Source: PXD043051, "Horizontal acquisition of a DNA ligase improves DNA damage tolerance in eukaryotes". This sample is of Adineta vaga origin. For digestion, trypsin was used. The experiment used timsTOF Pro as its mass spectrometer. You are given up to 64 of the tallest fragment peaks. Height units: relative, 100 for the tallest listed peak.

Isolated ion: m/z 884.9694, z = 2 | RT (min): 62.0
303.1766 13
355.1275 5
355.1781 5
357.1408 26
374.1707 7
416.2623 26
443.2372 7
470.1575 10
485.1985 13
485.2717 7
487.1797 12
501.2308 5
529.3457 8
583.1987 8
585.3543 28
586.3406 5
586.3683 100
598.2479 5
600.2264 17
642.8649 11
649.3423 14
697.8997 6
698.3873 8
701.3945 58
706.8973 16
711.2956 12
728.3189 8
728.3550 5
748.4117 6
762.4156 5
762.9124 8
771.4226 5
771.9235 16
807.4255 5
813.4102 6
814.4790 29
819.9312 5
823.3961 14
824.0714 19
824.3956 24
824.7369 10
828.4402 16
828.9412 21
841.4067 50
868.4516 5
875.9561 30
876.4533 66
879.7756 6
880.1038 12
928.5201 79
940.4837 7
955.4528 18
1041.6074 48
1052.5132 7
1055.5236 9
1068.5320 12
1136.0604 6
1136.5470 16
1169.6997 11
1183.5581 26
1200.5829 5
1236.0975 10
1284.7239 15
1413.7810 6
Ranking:
#1 [Acetyl]-ANEQDKLNIDGIIQR | near certain
Molecular formula: C74H125N23O27; Monoisotopic mass: 1767.9115 Da; Mass error: +7.2 ppm; Share of listed intensity explained: 78%; Backbone bonds with an ion: 13 of 14; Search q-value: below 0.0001; Precursor neutral mass: 1767.924 Da; Order not fixed by the main ion series: Q14-R15
Interpreted peaks: 586.3683 is y5, 928.5201 is y8, 876.4533 is precursor-NH3 2+, 701.3945 is y6, 841.4067 is b7, 1041.6074 is y9, 875.9561 is precursor-H2O 2+, 814.4790 is y7, 585.3543 is y10 2+, 357.1408 is b3, 1183.5581 is b10, 416.2623 is y3, 828.9412 is y14 2+ 13C, 955.4528 is b8, 600.2264 is b5, 706.8973 is y12 2+, 828.4402 is y14 2+, 1284.7239 is y11, 823.3961 is b7-H2O, 303.1766 is y2, 485.1985 is b4, 487.1797 is int(NEQD), 1068.5320 is b9, 711.2956 is b6-NH3, 642.8649 is y11 2+, 1169.6997 is y10, 728.3189 is b6, 583.1987 is b5-NH3, 529.3457 is y4, 698.3873 is y12-NH3 2+, 762.9124 is y13-NH3 2+, 485.2717 is int(QDKL), 813.4102 is a7, 819.9312 is y14-NH3 2+, 762.4156 is y13-H2O 2+, 771.4226 is y13 2+, 501.2308 is int(EQDK)